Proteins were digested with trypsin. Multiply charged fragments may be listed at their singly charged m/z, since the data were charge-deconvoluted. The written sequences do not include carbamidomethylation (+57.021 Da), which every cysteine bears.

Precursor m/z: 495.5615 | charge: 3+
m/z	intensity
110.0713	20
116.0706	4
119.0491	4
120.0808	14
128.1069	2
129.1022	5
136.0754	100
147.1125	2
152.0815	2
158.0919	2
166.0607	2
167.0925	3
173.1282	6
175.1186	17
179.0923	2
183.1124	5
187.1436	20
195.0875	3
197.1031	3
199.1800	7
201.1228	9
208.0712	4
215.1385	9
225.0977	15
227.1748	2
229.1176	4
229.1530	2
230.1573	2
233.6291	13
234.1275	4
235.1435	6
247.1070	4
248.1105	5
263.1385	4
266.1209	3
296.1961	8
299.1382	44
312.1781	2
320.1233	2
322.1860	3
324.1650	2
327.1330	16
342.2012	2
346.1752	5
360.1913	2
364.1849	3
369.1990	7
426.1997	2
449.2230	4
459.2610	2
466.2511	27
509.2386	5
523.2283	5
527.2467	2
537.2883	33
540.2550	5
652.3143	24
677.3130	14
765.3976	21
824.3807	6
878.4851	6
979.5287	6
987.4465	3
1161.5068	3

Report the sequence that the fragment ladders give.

Precursor at m/z 495.5615 and 3+, hence neutral mass 1483.663 Da.

Stepping through the y ions from the C-terminus, beginning from water plus a proton (19.018):
y1 175.1186: +156.1008 = R
y2 322.1860: +147.0674 = F
y 540.2550: +218.0690 = a gap that could be A + M(+15.99), or M + S
y 677.3130: +137.0580 = H
y 824.3807: +147.0677 = F
y 987.4465: +163.0658 = Y
y 1161.5068: +174.0603 = possibly S + S
Delta (MH+ - last y): 323.16 = a gap, not read here

Starting from a proton (1.007), the b series reads from the N-terminus:
b2 225.0977: +224.0904 = a gap that could be H + S
b3 324.1650: +99.0673 = V

Reading, N- to C-terminus: {224.0904}V{174.0603}YFH{218.0690}FR (unresolved stretches are given as masses).

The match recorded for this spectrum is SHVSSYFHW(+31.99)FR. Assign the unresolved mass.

224.0904: SH, 224.091 by calculation
174.0603: SS, 174.064 by calculation
218.0690: W(+31.99), 218.069 by calculation
The whole peptide comes to 1483.663 Da, against 1483.663 measured.

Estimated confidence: 90%
Peaks accounted for: Imm-H = 110.0713, Imm-F = 120.0808, Imm-Y = 136.0754, y1-NH3 = 158.0919, y1 = 175.1186, a2 = 197.1031, b2 = 225.0977, y2 = 322.1860, b3 = 324.1650, y3-NH3 = 523.2283, y3 = 540.2550, y4 = 677.3130, y5 = 824.3807, y6 = 987.4465, y8 = 1161.5068